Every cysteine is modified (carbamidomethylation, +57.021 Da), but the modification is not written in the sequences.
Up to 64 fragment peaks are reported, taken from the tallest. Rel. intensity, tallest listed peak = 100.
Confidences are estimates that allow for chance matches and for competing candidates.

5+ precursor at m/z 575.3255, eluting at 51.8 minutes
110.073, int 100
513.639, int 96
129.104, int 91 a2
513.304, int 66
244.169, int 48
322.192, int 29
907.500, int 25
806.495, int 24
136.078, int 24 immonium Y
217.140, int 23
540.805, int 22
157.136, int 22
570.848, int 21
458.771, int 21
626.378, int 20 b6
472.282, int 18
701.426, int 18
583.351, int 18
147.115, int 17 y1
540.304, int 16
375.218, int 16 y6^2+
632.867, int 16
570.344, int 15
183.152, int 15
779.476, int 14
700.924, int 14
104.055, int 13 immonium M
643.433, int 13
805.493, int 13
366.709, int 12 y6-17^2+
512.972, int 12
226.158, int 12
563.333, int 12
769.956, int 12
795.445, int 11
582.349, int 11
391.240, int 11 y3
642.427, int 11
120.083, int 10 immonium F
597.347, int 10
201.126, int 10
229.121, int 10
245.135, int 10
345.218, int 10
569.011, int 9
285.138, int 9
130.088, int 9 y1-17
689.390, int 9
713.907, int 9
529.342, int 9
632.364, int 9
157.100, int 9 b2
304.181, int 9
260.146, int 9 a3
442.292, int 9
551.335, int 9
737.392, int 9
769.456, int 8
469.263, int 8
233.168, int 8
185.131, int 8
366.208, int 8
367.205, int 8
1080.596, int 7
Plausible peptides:
1) GVMKPIPTLYRPLQSVDIDTKEPFK [toss-up]
Measured neutral mass: 2871.591 Da
Apparently also in the isolation window: ALHFLPVHYIAITPK, charge 3, m/z 574.01; its peaks: 185.131 (b2); 244.169 (y2); 322.192 (b3); 345.218 (y3); 469.263 (b4); 529.342 (y5); 582.349 (b5); 642.427 (y6); 805.493 (y7)

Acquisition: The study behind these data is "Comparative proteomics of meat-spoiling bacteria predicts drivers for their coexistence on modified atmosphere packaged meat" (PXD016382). The peptides come from proteins digested with trypsin. Acquisition details: instrument Q Exactive HF-X, fragmentation HCD.